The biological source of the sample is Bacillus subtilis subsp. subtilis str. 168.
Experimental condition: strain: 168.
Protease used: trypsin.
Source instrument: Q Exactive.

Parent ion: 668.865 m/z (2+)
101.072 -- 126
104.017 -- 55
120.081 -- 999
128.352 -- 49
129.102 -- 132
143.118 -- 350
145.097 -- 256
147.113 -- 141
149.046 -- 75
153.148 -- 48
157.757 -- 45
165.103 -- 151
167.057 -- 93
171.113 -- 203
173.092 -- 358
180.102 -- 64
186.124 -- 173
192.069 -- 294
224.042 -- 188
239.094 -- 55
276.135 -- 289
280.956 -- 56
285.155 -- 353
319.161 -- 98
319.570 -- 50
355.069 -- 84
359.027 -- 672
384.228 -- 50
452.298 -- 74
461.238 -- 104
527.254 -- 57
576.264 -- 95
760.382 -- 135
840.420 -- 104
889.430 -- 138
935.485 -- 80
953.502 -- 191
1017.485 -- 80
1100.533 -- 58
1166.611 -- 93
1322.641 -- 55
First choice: GINVLDVVNHEK
Posterior probability: 99%
Molecular formula: C58H97N17O19
Theoretical neutral mass: 1335.7147 Da
Species: Bacillus subtilis
Measured neutral mass: 1335.715 Da
Specificity: one end was not made by the enzyme
Residues whose order the peaks leave open: G1-I2, D6-V8, N9-E11
Marked peaks: 129.102 (y1-18), 143.118 (a2), 147.113 (y1), 171.113 (b2), 285.155 (b3), 384.228 (b4), 527.254 (y4), 840.420 (y7), 935.485 (y8-18), 953.502 (y8), 1166.611 (y10)